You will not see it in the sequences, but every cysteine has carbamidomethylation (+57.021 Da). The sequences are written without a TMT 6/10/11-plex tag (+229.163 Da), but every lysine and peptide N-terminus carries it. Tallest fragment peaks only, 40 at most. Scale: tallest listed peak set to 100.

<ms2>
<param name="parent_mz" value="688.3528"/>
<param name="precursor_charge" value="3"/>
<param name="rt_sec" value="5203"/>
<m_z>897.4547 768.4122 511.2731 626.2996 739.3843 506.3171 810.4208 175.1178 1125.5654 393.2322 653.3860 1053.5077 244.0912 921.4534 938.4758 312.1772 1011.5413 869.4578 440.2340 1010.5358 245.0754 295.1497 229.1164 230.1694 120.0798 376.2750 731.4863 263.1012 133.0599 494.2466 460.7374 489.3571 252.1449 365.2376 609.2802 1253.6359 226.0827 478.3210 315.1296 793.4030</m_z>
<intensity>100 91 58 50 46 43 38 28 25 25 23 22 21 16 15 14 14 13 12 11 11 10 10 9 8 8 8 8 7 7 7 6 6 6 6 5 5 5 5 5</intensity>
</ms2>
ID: YLFDEIDQALDAQHR
Conf.: 99%
Chemical formula: C89[13C]4H140N23[15N]O29 | Error: +2.1 ppm | Precursor neutral mass: 2062.037 Da | Peptide ends: one end was not made by the enzyme | Residues the ladder does not order: none
Labelled peaks: 120.0798 -> Imm-F; 175.1178 -> y1; 229.1164 -> int ID; 230.1694 -> tag ion; 244.0912 -> int DQ; 245.0754 -> int DE; 263.1012 -> int FD; 295.1497 -> y2-17; 312.1772 -> y2; 315.1296 -> int DQA; 365.2376 -> a1; 393.2322 -> b1; 440.2340 -> y3; 460.7374 -> y8-18^2+; 478.3210 -> a2; 494.2466 -> y4-17; 506.3171 -> b2; 511.2731 -> y4; 626.2996 -> y5; 653.3860 -> b3; 739.3843 -> y6; 768.4122 -> b4; 810.4208 -> y7; 869.4578 -> a5; 897.4547 -> b5; 921.4534 -> y8-17; 938.4758 -> y8; 1010.5358 -> b6; 1011.5413 -> b6 13C; 1053.5077 -> y9; 1125.5654 -> b7

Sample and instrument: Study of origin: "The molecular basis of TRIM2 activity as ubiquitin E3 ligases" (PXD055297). The study covers Homo sapiens and Mus musculus. Sample details: method: TMT isobaric labelling, high pH reversed-phase fractionation, nanoLC-MS/MS DDA; fraction: fraction 11. The enzyme used for digestion was trypsin. Fragmentation by HCD.